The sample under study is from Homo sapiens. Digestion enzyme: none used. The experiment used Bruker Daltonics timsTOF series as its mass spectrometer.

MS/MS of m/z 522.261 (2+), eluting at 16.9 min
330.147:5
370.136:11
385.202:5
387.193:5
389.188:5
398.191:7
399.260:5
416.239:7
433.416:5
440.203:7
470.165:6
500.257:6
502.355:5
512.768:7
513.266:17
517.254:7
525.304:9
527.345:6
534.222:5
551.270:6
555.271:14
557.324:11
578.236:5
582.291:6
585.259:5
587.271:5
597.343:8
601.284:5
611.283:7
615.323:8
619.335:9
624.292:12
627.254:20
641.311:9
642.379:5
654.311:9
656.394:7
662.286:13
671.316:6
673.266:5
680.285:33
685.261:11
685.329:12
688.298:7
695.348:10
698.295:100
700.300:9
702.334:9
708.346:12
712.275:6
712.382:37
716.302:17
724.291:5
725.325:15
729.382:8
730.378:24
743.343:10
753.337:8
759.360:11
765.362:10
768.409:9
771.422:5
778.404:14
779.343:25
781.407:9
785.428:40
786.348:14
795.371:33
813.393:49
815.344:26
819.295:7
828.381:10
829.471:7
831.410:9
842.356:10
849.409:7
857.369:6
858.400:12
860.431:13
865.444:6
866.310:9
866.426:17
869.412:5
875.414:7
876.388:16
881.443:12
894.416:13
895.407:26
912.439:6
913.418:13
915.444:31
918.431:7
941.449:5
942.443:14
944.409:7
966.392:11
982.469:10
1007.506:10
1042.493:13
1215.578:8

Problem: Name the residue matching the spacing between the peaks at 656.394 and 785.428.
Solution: Between the peaks lies a gap of 129.034, matching glutamate (E), for which the residue mass is 129.043.

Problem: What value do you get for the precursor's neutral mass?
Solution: 1042.507 Da, where the mass equals 2 times (m/z − 1.00728).

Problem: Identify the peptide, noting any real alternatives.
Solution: EEEEKAPVL
Assignment confidence: 99%

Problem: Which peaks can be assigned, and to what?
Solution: [(399.26, "y_4"), (527.35, "y_5"), (656.39, "y_6"), (785.43, "y_7"), (716.30, "b_6"), (813.39, "b_7"), (912.44, "b_8"), (768.41, "y_7-NH3"), (370.14, "b_3-H2O"), (627.25, "b_5-H2O"), (698.30, "b_6-H2O"), (795.37, "b_7-H2O"), (398.19, "b_7-H2O++"), (894.42, "b_8-H2O"), (895.41, "b_8-NH3"), (513.27, "precursor-H2O++")]

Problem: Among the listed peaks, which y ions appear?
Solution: y4, y5, y6 and y7.